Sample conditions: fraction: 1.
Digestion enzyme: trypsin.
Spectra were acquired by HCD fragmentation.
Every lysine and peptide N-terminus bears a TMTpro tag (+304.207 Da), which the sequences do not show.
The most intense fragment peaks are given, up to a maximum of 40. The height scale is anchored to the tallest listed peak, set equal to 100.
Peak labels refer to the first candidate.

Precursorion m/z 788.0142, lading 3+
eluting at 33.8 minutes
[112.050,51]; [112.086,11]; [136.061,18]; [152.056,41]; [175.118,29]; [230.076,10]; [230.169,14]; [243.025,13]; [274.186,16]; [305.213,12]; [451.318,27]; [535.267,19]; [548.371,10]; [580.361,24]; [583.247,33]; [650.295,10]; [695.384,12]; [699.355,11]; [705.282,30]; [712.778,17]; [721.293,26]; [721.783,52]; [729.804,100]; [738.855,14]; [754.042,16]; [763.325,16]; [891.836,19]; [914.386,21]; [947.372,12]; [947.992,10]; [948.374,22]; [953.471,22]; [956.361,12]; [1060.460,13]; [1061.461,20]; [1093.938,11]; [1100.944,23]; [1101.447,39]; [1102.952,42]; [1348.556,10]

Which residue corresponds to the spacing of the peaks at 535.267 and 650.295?
The gap is 115.028, which matches aspartate (D), residue mass 115.027.

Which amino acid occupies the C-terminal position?
Lysine, written K.

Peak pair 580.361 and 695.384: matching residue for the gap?
Gap of 115.023 observed, consistent with residue mass 115.027 for aspartate (D).

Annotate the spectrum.
451.32 (y1 +K) | 580.36 (y2 +E) | 695.38 (y3 +D) | 953.47 (y5 +EE) | 914.39 (y12²⁺) | 535.27 (b2 +DD) | 650.30 (b3 +D) | 583.25 (b7²⁺) | 705.28 (b9²⁺ +ED) | 891.84 (b12²⁺ +EED) | 956.36 (b13²⁺ +E) | 112.09 (imm R-NH3) | 305.21 (intact tag)

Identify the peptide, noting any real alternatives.
DDDRDEDEDEEDEK (confidence 99%)